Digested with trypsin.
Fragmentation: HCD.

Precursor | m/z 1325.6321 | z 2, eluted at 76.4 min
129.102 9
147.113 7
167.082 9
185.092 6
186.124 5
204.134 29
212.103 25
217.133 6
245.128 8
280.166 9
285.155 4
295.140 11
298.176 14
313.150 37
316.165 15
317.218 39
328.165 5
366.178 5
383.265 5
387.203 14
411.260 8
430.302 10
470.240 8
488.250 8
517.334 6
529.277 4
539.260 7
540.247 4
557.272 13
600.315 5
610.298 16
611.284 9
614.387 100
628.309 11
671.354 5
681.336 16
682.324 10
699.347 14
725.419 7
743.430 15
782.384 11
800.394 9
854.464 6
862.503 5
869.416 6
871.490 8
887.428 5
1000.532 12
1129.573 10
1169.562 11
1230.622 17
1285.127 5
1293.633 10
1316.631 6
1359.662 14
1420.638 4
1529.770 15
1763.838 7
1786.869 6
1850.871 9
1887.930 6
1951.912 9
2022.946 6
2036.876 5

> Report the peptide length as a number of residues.
A total of 25 residues.

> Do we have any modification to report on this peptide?
Yes, specifically oxidation on M11.

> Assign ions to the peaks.
147.113 [y1], 204.134 [y2], 317.218 [y3], 430.302 [y4], 517.334 [y5], 614.387 [y6], 743.430 [y7], 871.490 [y8], 1000.532 [y9], 1129.573 [y10], 1230.622 [y11], 1359.662 [y12], 1529.770 [y14], 1763.838 [y16], 1850.871 [y17], 1951.912 [y18], 2022.946 [y19], 1169.562 [y22(2+)], 212.103 [b2], 313.150 [b3], 557.272 [b5], 628.309 [b6], 699.347 [b7], 800.394 [b8], 887.428 [b9], 1420.638 [b14], 2036.876 [b19], 129.102 [y1-18], 186.124 [y2-18], 725.419 [y7-18], 854.464 [y8-17], 1786.869 [y17-64], 1887.930 [y18-64], 295.140 [b3-18], 539.260 [b5-18], 540.247 [b5-17], 610.298 [b6-18], 611.284 [b6-17], 681.336 [b7-18], 682.324 [b7-17], 782.384 [b8-18], 869.416 [b9-18], 285.155 [a3], 529.277 [a5], 600.315 [a6], 671.354 [a7], 1293.633 [precursor-64(2+)], 1316.631 [precursor-18(2+)], 167.082 [internal PS-18], 185.092 [internal PS], 217.133 [internal PF-28], 245.128 [internal PF], 280.166 [internal PSI-18], 298.176 [internal PSI], 316.165 [internal PFA], 387.203 [internal PFAA], 411.260 [internal PSII], 488.250 [internal PFAAT]

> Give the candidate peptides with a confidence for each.
PNTPFAATSSM[Oxidation]GLETEEQEPSIIGK (very strong)

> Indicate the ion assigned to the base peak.
Peak at m/z 614.387, assigned y6: the last 6 residues (PSIIGK), charge 1+.

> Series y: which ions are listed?
y1, y2, y3, y4, y5, y6, y7, y8, y9, y10, y11, y12, y14, y16, y17, y18, y19 and y22.